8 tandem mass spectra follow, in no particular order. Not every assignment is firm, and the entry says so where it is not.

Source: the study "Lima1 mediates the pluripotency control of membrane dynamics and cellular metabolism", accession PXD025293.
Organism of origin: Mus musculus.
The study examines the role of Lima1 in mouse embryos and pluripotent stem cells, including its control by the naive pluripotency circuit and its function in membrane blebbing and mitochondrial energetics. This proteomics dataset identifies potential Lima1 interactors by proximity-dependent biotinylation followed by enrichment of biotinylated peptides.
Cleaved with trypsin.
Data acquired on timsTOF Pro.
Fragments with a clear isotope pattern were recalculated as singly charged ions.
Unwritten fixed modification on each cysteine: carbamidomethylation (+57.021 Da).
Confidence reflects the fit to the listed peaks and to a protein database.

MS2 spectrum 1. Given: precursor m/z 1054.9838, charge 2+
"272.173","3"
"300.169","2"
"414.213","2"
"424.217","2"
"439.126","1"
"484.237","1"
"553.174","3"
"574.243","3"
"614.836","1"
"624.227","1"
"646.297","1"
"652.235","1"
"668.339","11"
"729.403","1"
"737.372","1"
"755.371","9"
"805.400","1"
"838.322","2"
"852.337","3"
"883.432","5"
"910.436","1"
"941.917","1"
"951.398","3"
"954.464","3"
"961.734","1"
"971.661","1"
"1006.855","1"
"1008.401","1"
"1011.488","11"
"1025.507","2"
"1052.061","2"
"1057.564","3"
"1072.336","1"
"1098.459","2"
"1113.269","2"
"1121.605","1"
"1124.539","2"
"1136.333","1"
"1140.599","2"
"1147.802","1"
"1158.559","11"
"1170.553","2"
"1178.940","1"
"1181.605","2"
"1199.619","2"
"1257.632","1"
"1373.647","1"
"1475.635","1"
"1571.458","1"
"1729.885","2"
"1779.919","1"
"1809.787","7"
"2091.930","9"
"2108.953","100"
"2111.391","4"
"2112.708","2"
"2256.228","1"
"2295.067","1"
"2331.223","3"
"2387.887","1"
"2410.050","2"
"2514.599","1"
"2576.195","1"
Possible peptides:
1) WINCYDVFGAQSPFGGYK (99%)
Mods: only the fixed ones | Error: +3.2 ppm | Protein match: Aldehyde dehydrogenase, mitochondrial (Aldh2, P47738) | Neutral mass: 2107.953 Da
Fragment matches: 424.22 is y4; 668.34 is y6; 755.37 is y7; 883.43 is y8; 954.46 is y9; 1011.49 is y10; 1158.56 is y11; 1257.63 is y12; 1809.79 is y16; 300.17 is b2; 414.21 is b3; 574.24 is b4; 852.34 is b6; 951.40 is b7; 1098.46 is b8; 737.37 is y7-18; 272.17 is a2; 2108.95 is p; 439.13 is CYD internal; 553.17 is NCYD internal

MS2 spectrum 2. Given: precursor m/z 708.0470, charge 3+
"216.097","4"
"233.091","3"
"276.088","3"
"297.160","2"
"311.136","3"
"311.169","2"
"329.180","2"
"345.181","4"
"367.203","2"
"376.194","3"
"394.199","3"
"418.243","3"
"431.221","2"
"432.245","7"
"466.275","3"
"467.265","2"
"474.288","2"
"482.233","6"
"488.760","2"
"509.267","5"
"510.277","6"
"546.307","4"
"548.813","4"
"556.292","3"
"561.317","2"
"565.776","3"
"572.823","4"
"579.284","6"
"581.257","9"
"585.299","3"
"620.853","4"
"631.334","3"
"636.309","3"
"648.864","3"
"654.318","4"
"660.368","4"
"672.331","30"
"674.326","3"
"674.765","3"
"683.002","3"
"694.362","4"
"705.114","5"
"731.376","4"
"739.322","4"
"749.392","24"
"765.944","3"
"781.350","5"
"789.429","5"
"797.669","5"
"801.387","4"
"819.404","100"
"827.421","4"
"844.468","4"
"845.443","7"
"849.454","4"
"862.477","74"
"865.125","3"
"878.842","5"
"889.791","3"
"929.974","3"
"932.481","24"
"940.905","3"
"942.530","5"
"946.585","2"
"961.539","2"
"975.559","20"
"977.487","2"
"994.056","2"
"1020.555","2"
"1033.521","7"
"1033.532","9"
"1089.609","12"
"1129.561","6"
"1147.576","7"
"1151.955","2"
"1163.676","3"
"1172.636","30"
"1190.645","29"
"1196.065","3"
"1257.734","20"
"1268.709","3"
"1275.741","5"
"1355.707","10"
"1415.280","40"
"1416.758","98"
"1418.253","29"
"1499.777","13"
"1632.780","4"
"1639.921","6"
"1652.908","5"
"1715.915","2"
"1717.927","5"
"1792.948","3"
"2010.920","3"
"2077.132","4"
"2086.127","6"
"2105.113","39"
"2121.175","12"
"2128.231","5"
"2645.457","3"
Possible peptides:
1) LGSHSPVALLNTLFYFNTK (99%)
Mods: none | Error: -3.2 ppm | Protein match: Zinc finger MYM-type protein 2 (Zmym2, Q9CU65) | Neutral mass: 2121.119 Da
Fragment matches: 509.27 is y4; 672.33 is y5; 819.40 is y6; 932.48 is y7; 1033.53 is y8; 1147.58 is y9; 482.23 is b5; 579.28 is b6; 749.39 is b8; 862.48 is b9; 975.56 is b10; 1089.61 is b11; 1190.65 is b12; 345.18 is y3-17; 654.32 is y5-18; 801.39 is y6-18; 1129.56 is y9-18; 565.78 is y9-17^2; 731.38 is b8-18; 844.47 is b9-18; 1172.64 is b12-18; 216.10 is NT internal; 311.14 is FY internal; 311.17 is LNT-18 internal; 329.18 is LNT internal

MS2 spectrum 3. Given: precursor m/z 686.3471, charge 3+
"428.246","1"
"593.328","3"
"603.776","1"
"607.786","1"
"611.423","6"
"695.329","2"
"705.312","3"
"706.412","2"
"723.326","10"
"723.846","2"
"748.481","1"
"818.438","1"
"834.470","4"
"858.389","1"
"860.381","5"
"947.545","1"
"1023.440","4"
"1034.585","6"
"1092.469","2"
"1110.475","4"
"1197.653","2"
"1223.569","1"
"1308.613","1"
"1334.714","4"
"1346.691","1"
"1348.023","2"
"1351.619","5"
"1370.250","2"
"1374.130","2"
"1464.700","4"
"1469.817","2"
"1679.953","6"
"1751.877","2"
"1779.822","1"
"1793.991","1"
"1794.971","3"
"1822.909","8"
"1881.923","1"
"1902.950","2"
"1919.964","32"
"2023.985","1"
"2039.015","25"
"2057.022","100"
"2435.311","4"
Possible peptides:
1) HPACSGLHYSLQLFEGLK (99%)
Mods: only the fixed ones | Error: -0.3 ppm | Neutral mass: 2056.019 Da
Fragment matches: 593.33 is y5; 706.41 is y6; 834.47 is y7; 947.55 is y8; 1034.59 is y9; 1197.65 is y10; 1334.71 is y11; 1751.88 is y15; 1822.91 is y16; 1919.96 is y17; 723.33 is b7; 860.38 is b8; 1023.44 is b9; 1110.48 is b10; 1223.57 is b11; 1351.62 is b12; 1464.70 is b13; 428.25 is y4-18; 1902.95 is y17-17; 705.31 is b7-18; 1092.47 is b10-18; 723.85 is b13-18^2; 1779.82 is b16-18; 695.33 is a7; 2057.02 is p

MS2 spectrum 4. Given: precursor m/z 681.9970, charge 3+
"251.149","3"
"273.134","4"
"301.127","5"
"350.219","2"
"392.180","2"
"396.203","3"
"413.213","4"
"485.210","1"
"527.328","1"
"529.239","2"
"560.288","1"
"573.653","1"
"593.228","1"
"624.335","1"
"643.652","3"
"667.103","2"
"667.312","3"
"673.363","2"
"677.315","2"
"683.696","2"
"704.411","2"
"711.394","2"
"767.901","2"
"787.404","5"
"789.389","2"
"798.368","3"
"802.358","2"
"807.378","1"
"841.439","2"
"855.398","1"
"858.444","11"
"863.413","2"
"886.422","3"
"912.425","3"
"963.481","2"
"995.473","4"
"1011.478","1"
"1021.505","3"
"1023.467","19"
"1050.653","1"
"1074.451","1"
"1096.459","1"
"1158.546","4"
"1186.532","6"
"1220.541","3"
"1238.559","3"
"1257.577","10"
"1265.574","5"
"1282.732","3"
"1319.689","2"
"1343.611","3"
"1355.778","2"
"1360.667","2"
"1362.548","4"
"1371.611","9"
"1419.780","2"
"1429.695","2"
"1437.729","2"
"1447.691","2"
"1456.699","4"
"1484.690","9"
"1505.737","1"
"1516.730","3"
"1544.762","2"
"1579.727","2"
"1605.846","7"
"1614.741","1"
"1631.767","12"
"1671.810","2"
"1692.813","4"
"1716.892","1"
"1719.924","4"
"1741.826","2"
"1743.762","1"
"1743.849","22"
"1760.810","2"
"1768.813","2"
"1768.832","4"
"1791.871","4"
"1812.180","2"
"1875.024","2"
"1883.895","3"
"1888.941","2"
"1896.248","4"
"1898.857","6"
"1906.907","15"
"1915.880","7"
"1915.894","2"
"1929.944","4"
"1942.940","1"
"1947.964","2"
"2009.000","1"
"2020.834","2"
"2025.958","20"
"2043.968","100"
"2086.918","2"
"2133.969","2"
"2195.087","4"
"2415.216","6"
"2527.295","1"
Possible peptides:
1) HYLDFIN(-nh3)HYANLFHEK (75%)
Neutral mass: 2042.969 Da
Fragment matches: 413.21 is y3; 560.29 is y4; 673.36 is y5; 787.40 is y6; 858.44 is y7; 1021.51 is y8; 1743.85 is y14; 1906.91 is y15; 301.13 is b2; 529.24 is b4; 789.39 is b6; 886.42 is b7; 1023.47 is b8; 1186.53 is b9; 1257.58 is b10; 1371.61 is b11; 1484.69 is b12; 1631.77 is b13; 1768.83 is b14; 1238.56 is y10-17; 863.41 is y14-18^2; 396.20 is b3-18; 1614.74 is b13-17; 807.38 is b13-18^2; 273.13 is a2; 995.47 is a8; 1343.61 is a11; 1456.70 is a12; 2043.97 is p; 392.18 is YLD internal

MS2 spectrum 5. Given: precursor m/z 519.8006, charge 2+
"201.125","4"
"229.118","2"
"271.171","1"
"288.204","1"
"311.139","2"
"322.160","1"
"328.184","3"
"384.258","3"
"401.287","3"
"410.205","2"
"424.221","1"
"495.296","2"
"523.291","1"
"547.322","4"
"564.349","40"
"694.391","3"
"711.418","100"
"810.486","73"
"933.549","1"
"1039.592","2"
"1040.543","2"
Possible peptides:
1) DIVFYLLR (99%)
Mods: none | Error: -4.2 ppm | Protein match: 26S proteasome non-ATPase regulatory subunit 6 (Psmd6, Q99JI4) | Neutral mass: 1037.587 Da
Fragment matches: 288.20 is y2; 401.29 is y3; 564.35 is y4; 711.42 is y5; 810.49 is y6; 229.12 is b2; 328.18 is b3; 384.26 is y3-17; 547.32 is y4-17; 694.39 is y5-17; 201.13 is a2; 311.14 is FY internal; 410.21 is VFY internal; 424.22 is FYL internal; 523.29 is IVFY internal

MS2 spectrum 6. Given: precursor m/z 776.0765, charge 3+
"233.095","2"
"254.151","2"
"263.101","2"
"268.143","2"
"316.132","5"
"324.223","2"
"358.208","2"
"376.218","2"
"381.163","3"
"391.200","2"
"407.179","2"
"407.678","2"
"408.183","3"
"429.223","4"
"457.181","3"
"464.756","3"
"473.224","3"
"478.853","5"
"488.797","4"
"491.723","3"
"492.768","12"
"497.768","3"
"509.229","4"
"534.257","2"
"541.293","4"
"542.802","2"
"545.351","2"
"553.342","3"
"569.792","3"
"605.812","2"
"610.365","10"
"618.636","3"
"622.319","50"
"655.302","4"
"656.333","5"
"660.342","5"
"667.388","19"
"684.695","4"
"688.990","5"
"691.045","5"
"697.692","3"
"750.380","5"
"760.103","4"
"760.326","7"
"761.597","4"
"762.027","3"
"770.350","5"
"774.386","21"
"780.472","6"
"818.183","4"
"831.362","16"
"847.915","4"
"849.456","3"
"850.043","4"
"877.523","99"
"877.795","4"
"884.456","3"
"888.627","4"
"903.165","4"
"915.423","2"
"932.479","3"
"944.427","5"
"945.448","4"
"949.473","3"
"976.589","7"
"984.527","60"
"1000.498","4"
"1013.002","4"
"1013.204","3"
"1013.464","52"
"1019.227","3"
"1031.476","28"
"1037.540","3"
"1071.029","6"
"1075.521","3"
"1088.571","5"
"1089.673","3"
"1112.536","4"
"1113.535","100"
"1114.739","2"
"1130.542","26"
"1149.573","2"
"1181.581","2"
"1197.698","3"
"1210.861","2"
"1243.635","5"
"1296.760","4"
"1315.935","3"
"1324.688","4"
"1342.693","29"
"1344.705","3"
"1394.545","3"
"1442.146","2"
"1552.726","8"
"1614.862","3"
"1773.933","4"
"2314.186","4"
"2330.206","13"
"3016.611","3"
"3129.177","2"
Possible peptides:
1) HGYDLSSAISVLVPLGGP(ox)VLCR (35%)
Neutral mass: 2325.208 Da
Fragment matches: 660.34 is y5; 774.39 is y7; 984.53 is y9; 492.77 is y9^2; 760.33 is b7; 831.36 is b8; 1031.48 is b10; 1130.54 is b11; 1243.64 is b12; 622.32 is b12^2; 1342.69 is b13; 407.18 is b8-18^2; 1013.46 is b10-18; 1112.54 is b11-18; 1324.69 is b13-18; 407.68 is b8-18^2+i

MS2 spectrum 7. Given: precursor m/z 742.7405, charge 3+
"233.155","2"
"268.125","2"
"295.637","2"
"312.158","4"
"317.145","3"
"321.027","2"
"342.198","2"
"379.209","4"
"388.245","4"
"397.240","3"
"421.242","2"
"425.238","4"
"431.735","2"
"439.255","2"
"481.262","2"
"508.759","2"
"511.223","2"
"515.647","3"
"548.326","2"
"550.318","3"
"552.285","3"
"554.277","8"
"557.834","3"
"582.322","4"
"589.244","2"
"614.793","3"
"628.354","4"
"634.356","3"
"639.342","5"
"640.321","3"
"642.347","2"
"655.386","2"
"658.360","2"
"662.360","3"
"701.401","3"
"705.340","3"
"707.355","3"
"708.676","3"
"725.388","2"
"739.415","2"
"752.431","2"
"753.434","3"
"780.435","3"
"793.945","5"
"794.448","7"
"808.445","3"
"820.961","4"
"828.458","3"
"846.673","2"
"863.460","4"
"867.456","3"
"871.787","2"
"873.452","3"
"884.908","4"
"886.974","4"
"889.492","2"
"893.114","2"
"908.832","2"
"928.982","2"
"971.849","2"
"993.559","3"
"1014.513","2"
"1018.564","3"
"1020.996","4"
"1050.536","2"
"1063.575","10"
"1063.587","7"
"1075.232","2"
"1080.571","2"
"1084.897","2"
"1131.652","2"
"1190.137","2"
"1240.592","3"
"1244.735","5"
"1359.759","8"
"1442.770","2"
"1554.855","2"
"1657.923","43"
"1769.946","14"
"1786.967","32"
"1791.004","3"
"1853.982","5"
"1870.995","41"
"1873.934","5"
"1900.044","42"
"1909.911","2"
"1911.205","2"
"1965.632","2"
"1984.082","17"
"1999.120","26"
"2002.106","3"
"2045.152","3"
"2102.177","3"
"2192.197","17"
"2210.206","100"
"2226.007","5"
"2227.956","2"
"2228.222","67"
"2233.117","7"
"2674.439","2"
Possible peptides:
1) ELITNTLQHIPDVLTYLSR (65%)
2) ELITNTLQHIPVDLTYLSR (5%)
Two adjacent residues could be the other way round.
Neutral mass: 2225.200 Da
Fragment matches, assuming the first: 639.34 is y5; 752.43 is y6; 1063.58 is y9; 1554.86 is y13; 828.46 is y14^2; 1769.95 is y15; 1871.00 is y16; 1984.08 is y17; 582.32 is b10^2; 1853.98 is y16-17; 439.26 is b4-18; 554.28 is b5-17

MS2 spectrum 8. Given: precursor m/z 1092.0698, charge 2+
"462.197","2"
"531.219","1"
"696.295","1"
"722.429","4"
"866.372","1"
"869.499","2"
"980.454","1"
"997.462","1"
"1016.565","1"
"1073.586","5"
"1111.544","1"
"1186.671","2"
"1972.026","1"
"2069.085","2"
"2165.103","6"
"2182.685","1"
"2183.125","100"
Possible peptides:
1) NPYSSFSTLLGFFPSIIHR (99%)
Mods: none | Error: +1.8 ppm | Neutral mass: 2182.125 Da
Fragment matches: 722.43 is y6; 869.50 is y7; 1016.57 is y8; 1073.59 is y9; 1186.67 is y10; 1972.03 is y17; 2069.09 is y18; 462.20 is b4; 696.30 is b6; 997.46 is b9; 531.22 is b5-18; 866.37 is b8-18; 2183.13 is p